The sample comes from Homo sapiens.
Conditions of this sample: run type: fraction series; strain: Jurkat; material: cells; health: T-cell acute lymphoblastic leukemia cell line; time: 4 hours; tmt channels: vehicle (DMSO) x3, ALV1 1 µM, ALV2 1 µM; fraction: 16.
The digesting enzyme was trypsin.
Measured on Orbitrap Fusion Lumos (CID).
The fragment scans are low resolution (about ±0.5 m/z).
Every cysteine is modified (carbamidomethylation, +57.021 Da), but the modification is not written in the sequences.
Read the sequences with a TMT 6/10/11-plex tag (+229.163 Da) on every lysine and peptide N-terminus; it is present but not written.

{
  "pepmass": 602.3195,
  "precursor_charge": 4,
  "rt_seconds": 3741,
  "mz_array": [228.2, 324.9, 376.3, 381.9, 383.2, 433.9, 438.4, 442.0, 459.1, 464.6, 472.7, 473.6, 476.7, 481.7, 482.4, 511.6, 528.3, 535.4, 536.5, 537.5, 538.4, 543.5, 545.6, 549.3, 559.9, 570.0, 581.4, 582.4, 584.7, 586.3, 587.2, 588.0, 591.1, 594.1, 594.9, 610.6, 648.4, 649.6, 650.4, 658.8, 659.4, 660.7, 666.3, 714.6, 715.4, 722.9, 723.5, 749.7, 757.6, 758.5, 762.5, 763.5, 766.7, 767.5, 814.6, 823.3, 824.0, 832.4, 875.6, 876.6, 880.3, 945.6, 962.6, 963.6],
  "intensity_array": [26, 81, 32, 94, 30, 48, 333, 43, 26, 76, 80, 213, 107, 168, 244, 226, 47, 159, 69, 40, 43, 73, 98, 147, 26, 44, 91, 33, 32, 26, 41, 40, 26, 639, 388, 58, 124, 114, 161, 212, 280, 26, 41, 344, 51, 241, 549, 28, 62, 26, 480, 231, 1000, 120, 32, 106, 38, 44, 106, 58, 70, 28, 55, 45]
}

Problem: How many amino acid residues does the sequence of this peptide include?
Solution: 20 residues in total.

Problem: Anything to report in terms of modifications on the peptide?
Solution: Yes. The peptide carries the following: oxidation on M15.

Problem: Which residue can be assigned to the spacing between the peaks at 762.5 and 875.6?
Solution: The gap is 113.1, which matches leucine or isoleucine (L/I), residue mass 113.1.

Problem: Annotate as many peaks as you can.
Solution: y2-H2O 228.2; b4++ 324.9; b5++ 381.9; y3 383.2; b6++ 438.4; y14+++ 511.6; b3 535.4; b3 isotope 536.5; y11++ 594.1; b4 648.4; y12++ or b10++ 658.8; y6 714.6; y6 isotope 715.4; y13++ 722.9; b5 762.5; b5 isotope 763.5; y14++ 766.7; y15++ 823.3; b6 875.6; b6 isotope 876.6; b7-NH3 945.6; b7 962.6

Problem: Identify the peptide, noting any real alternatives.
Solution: AAYLNLSQEPAHPAM(ox)ALHAR
How sure: near certain

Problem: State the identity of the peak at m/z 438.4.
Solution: The ion b6++ gives the peak at m/z 438.4; it corresponds to the first 6 residues (AAYLNL), charge 2+.